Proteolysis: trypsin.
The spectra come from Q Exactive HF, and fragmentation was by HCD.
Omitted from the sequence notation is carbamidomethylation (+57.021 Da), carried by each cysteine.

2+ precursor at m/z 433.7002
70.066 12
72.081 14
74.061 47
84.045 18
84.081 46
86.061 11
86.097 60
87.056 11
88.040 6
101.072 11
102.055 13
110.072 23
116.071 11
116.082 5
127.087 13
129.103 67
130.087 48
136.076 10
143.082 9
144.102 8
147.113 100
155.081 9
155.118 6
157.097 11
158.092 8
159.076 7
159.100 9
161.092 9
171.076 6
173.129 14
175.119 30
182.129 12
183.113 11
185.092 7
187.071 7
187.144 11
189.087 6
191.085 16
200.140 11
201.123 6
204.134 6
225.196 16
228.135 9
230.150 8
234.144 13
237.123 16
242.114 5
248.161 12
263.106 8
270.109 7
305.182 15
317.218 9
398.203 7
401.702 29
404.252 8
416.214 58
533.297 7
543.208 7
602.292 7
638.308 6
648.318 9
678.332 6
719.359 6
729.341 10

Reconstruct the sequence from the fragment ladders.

The precursor ion (m/z 433.7002, charge 2+) has a neutral mass of 865.386 Da.

Here is the y series, read from the C-terminus and starting from water plus a proton (19.018):
y1 147.113: +128.095 = K
y3 317.218: +170.105 = a gap that could be A + V, or G + L/I
y4 404.252: +87.034 = S
y5 533.297: +129.045 = E
y6 648.318: +115.021 = D
y7 719.359: +71.041 = A
Final y -> MH+: 147.03 = M(+15.99)

Combined: M(ox)ADES[170.105 Da]K. These steps give only the mass of each gap.

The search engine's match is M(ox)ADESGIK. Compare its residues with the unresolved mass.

GI weighs 170.106, for the gap of 170.105.
Calculated mass 865.385 Da; observed 865.386 Da.

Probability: 99%
Fragment assignments: 147.113 (y1), 129.103 (y1-H2O), 86.097 (L/I immonium), 130.087 (y1-NH3), 84.081 (K-NH3 immonium), 401.702 (parent-CH4SO++), 84.045 (E-H2O immonium), 191.085 (a2), 102.055 (E immonium), 155.081 (b2-CH4SO), 317.218 (y3), 648.318 (y6), 404.252 (y4), 533.297 (y5), 270.109 (b3-CH4SO), 543.208 (b6-CH4SO), 88.040 (D immonium), 719.359 (y7)